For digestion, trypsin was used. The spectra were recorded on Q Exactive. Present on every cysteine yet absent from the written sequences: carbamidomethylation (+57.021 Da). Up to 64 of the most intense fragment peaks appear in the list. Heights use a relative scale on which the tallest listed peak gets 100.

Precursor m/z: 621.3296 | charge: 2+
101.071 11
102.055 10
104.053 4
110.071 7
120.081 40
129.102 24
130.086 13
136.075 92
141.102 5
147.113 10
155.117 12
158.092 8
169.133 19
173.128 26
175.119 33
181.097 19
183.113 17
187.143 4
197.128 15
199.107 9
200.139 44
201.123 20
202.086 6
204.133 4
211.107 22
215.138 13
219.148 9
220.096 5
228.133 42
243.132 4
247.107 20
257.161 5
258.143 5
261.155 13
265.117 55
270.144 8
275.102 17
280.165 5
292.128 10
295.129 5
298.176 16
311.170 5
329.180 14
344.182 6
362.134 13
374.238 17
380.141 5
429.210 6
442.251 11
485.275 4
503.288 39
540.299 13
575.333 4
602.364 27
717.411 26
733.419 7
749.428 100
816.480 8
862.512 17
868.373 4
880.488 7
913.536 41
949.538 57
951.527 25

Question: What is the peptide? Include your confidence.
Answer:
1. EYSIFVQTVR (very strong)

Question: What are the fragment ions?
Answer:
  175.119 y_1 +R
  503.288 y_4 +QTV
  602.364 y_5 +V
  749.428 y_6 +F
  862.512 y_7 +I
  949.538 y_8 +S
  380.141 b_3 +EYS
  158.092 y_1-NH3
  257.161 y_2-NH3
  485.275 y_4-H2O
  275.102 b_2-H2O
  362.134 b_3-H2O
  102.055 a_1
  265.117 a_2
  173.128 SI-CO internal
  183.113 SI-H2O internal
  201.123 SI internal
  101.071 immonium Q
  120.081 immonium F
  136.075 immonium Y
Probably mixed in: NLTPVTLELGGK [z=2] - y_1 147.113, y_2 204.133, b_2 228.133, y_3 261.155, b_3 329.180, y_4 374.238, y_7 717.411, y_8 816.480, y_9 913.536